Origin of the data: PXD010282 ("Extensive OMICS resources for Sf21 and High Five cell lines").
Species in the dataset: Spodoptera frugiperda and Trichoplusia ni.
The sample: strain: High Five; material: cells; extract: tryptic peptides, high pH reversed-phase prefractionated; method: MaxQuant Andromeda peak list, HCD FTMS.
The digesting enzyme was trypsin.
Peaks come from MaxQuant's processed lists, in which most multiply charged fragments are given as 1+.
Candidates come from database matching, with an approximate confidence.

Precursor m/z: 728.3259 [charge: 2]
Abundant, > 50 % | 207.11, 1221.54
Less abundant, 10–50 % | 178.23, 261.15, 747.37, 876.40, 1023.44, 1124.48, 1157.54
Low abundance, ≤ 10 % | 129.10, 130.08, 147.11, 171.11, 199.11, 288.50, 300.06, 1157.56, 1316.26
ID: SFPTM(+15.99)ESVNGENK
Match probability: 99%
Calculated mass: 1454.6348 Da; Share of listed intensity explained: 84%; Backbone bonds with an ion: 7 of 12; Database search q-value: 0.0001; Organism: Trichoplusia ni; Observed mass: 1454.637 Da; Stretches of unproven order: S1-F2, S7-E11
Assigned peaks: 129.10 is y1-H2O, 130.08 is y1-NH3, 147.11 is y1, 171.11 is internal-PT-CO, 199.11 is internal-PT, 207.11 is a2, 261.15 is y2, 747.37 is y7, 876.40 is y8, 1023.44 is y9, 1124.48 is y10, 1157.54 is y11-CH4SO, 1221.54 is y11